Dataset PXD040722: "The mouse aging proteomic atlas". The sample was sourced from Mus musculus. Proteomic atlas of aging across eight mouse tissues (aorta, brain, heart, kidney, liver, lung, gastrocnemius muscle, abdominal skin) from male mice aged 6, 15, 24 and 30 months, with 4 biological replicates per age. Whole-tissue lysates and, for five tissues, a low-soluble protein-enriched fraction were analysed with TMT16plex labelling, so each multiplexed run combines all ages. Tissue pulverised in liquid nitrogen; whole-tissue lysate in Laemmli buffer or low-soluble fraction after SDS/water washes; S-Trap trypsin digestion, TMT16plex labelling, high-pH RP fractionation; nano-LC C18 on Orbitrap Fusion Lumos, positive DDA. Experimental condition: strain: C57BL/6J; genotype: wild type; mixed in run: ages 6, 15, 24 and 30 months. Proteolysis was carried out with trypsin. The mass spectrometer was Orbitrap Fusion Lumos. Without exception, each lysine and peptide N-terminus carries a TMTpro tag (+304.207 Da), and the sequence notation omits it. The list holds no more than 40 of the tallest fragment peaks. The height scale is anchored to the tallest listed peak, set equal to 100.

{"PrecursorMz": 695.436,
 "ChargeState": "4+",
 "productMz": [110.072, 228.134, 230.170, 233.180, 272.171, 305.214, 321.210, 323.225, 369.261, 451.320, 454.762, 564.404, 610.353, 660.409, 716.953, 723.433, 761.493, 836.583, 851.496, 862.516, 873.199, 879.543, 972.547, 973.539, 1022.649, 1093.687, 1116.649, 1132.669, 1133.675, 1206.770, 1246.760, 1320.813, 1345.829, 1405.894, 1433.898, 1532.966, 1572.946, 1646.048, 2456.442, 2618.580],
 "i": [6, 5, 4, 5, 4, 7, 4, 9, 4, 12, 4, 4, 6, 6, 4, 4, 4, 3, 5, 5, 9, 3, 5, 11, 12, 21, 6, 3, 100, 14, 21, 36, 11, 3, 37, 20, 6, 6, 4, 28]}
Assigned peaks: 228.13 = internal LN, 272.17 = y2, 305.21 = tag ion, 369.26 = b1++, 761.49 = y4, 836.58 = b2, 862.52 = internal PFQGK, 1022.65 = b4, 1093.69 = b5, 1116.65 = y7-NH3, 1133.68 = y7, 1206.77 = b6, 1246.76 = y8, 1320.81 = b7, 1345.83 = y9, 1405.89 = a8, 1433.90 = b8, 1532.97 = b9, 1572.95 = y11, 1646.05 = b10
Ranked matches:
* KVGEALNLVIPFQGKPR	99%
Monoisotopic mass: 2777.7101 Da | Share of listed intensity explained: 70% | Backbone bonds with an ion: 11 of 16 | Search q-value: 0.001 | Taxon: Mus musculus